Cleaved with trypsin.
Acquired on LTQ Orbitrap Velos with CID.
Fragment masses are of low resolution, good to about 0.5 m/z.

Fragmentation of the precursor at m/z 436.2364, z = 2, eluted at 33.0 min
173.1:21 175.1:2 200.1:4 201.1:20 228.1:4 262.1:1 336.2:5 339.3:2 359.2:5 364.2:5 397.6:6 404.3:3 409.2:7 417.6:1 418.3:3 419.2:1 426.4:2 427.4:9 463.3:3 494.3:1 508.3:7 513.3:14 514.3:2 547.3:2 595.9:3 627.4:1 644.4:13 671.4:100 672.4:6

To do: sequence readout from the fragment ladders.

Precursor record: m/z 436.2364 | charge 2+ | neutral mass 870.458 Da.

y series, read from the C-terminus, starting from water plus a proton (19.018):
y1 175.1: +156.1 = R
y2 262.1: +87.0 = S
y3 409.2: +147.1 = F
y4 508.3: +99.1 = V
y5 671.4: +163.1 = Y
Difference between MH+ and the last y ion: 200.1 = a gap that fits A + E, or C + P, or L/I + S, or T + V (order open)

Stepping through the b ions from the N-terminus, beginning from a proton (1.007):
b2 201.1: +200.1 = a gap that fits A + E, or C + P, or L/I + S, or T + V (order open)
b3 364.2: +163.1 = Y
b4 463.3: +99.1 = V
Taking water and the last b ion from MH+ leaves 390.2 = an open gap

Together the steps give [gap 200.1]YVFSR, with each open stretch written as its mass.

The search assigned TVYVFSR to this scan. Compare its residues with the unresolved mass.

TV accounts for the 200.1 gap (calc. 200.116).
The whole peptide comes to 870.460 Da, against 870.458 measured.

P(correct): 99%
Annotation: 173.1 -> a2 | 175.1 -> y1 | 201.1 -> b2 | 262.1 -> y2 | 364.2 -> b3 | 409.2 -> y3 | 427.4 -> precursor-H2O^2+ | 463.3 -> b4 | 508.3 -> y4 | 671.4 -> y5 | 672.4 -> y5 iso1